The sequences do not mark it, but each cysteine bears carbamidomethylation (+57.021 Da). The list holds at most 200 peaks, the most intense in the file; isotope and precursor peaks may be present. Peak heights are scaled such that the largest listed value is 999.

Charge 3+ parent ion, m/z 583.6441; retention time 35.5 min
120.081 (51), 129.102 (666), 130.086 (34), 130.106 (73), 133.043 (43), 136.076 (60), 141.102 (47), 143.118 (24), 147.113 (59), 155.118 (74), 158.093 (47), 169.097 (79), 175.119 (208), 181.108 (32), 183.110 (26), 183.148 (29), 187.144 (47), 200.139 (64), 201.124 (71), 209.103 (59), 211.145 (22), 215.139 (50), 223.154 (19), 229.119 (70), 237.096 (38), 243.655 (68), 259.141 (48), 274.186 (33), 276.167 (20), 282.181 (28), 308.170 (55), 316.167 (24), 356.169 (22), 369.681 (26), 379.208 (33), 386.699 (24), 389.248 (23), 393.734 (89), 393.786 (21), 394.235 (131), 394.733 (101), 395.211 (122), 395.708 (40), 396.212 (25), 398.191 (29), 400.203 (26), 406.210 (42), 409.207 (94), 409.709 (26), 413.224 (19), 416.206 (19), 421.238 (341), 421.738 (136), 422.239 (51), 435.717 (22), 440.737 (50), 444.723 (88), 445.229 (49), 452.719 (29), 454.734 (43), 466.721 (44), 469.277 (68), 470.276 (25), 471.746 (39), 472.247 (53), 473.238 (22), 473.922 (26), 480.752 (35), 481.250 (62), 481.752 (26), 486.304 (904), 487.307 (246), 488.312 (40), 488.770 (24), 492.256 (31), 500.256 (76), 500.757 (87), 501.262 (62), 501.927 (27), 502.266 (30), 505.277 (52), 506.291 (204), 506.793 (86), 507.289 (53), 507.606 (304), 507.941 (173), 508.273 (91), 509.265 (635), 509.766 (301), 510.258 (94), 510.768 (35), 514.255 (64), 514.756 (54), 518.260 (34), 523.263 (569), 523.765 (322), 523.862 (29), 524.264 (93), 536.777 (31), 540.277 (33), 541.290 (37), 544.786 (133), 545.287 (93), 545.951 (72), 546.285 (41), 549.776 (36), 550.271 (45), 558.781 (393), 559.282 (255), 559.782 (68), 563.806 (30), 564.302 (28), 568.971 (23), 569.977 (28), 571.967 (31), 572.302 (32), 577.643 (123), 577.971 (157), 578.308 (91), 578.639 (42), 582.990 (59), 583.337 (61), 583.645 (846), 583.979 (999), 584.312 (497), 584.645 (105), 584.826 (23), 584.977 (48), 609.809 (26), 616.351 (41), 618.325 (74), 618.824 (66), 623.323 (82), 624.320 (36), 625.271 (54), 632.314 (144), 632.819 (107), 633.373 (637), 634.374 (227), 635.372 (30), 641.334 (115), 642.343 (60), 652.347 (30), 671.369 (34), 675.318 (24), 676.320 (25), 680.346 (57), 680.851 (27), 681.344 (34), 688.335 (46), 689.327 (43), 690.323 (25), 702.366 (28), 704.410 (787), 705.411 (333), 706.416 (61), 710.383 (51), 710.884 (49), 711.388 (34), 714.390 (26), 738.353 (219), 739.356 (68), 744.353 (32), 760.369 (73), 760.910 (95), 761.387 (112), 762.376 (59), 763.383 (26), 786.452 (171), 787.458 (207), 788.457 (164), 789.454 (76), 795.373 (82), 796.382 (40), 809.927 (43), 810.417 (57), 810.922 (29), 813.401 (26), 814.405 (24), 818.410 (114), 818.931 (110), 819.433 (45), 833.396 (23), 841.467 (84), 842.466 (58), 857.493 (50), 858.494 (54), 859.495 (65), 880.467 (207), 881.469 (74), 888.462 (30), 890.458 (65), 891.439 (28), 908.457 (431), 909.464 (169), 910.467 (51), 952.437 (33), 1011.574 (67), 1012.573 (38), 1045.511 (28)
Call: LDTHRDGLHAFPITR
Estimated probability: 0.99
Mods: none; Elemental formula: C77H121N25O22; Monoisotopic mass: 1747.9118 Da; Matched intensity: 64%; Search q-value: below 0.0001; Neutral mass: 1747.910 Da; Residues whose order the peaks leave open: H4-R5
Annotation:
mz,ion
120.081,immonium F
158.093,y1-NH3
175.119,y1
181.108,int(HA-CO)
183.148,int(PI-CO)
187.144,int(IT-CO)
201.124,a2
209.103,int(HA)
211.145,int(PI)
215.139,int(IT)
229.119,b2
243.655,y4²⁺
259.141,y2-NH3
276.167,y2
308.170,int(GLH)
316.167,int(AFP)
356.169,int(HAF)
369.681,b6²⁺
379.208,int(GLHA)
389.248,y3
398.191,b7²⁺
421.238,y7²⁺
421.738,y7²⁺ M+1
422.239,y7²⁺ M+2
454.734,b8²⁺
469.277,y4-NH3
470.276,y4-NH3 M+1
473.922,y12³⁺
486.304,y4
487.307,y4 M+1
488.312,y4 M+2
506.291,y9²⁺
506.793,y9²⁺ M+1
507.606,y13³⁺
507.941,y13³⁺ M+1
508.273,y13³⁺ M+2
514.255,b9-H2O²⁺
514.756,b9-H2O²⁺ M+1
523.263,b9²⁺
523.765,b9²⁺ M+1
524.264,b9²⁺ M+2
545.951,y14³⁺
546.285,y14³⁺ M+1
549.776,b10-H2O²⁺
550.271,b10-NH3²⁺
558.781,b10²⁺
559.282,b10²⁺ M+1
559.782,b10²⁺ M+2
563.806,y10²⁺
577.643,p-H2O³⁺
577.971,p-NH3³⁺
578.308,p-NH3³⁺ M+1
578.639,p-NH3³⁺ M+2
583.645,p³⁺
583.979,p³⁺ M+1
584.312,p³⁺ M+2
584.645,p³⁺ M+3
616.351,y5-NH3
623.323,b5
624.320,b5 M+1
632.314,b11²⁺
632.819,b11²⁺ M+1
633.373,y5
634.374,y5 M+1
635.372,y5 M+2
704.410,y6
705.411,y6 M+1
706.416,y6 M+2
710.383,y12²⁺
710.884,y12²⁺ M+1
711.388,y12²⁺ M+2
738.353,b6
739.356,b6 M+1
760.910,y13²⁺
795.373,b7
796.382,b7 M+1
841.467,y7
842.466,y7 M+1
880.467,a8
881.469,a8 M+1
891.439,b8-NH3
908.457,b8
909.464,b8 M+1
910.467,b8 M+2
1011.574,y9
1012.573,y9 M+1
1045.511,b9
Probably mixed in: KCTDLAAKAPAIVCVK (3+), giving y1 147.113, y3 406.210, y4 505.277, b6 689.327, b7 760.369, y7 786.452, y8 857.493, b8 888.462

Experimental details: The sample was sourced from Dicentrarchus labrax. Digestion was done with trypsin. Mass spectrometer used: Orbitrap Exploris 480.